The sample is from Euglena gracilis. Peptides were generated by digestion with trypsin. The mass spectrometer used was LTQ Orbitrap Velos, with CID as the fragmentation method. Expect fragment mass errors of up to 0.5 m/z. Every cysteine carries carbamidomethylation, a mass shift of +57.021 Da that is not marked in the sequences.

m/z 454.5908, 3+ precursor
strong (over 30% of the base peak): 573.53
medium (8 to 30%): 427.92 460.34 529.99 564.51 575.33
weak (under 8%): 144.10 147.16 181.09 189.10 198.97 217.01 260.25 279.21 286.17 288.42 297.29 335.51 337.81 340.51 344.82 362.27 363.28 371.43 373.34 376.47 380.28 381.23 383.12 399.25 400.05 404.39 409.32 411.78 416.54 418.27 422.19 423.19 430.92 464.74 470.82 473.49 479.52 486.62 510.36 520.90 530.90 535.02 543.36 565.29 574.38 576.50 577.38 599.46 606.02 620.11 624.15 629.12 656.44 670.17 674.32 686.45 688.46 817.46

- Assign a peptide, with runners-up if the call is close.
  DTSIKEIDSLLK
Assignment confidence: 0.99

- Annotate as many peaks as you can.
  {"y10^2+": 573.53, "y5": 575.33, "y10-H2O^2+": 564.51, "y9^2+": 529.99, "y4": 460.34, "y8^2+": 473.49, "b2": 217.01, "a2": 189.10, "y6^2+": 344.82, "b6": 674.32, "b2-H2O": 198.97, "y11^2+": 624.15, "y5 isotope": 576.50, "b3-H2O": 286.17, "y3": 373.34}